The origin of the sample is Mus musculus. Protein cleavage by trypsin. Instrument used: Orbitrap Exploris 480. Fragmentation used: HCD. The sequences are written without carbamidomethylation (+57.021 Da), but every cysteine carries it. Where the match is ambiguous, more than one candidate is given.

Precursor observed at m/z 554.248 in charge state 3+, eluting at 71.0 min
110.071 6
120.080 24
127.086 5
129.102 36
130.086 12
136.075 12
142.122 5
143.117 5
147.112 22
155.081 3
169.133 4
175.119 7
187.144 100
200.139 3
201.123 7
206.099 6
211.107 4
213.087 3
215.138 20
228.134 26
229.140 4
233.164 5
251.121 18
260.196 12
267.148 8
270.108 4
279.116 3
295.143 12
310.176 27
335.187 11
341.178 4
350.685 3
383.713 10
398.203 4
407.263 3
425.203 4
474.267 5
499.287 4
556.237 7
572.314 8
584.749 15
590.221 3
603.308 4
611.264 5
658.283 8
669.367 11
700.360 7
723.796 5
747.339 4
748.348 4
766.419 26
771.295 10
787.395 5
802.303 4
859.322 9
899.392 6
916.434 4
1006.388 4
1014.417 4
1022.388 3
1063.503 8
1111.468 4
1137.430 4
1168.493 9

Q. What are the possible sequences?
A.
#1 TIMFGPDKCGEDYK - very high

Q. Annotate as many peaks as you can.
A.
147.112 y1+
310.176 y2+
425.203 y3+
611.264 y5+
771.295 y6+
899.392 y7+
1014.417 y8+
1111.468 y9+
556.237 y9++
1168.493 y10+
584.749 y10++
658.283 y11++
215.138 b2+
129.102 y1-H2O+
130.086 y1-NH3+
187.144 a2+
127.086 int GP-CO
155.081 int GP
213.087 int PD
251.121 int MF-CO
270.108 int GPD
279.116 int MF
398.203 int GPDK
120.080 immonium F
136.075 immonium Y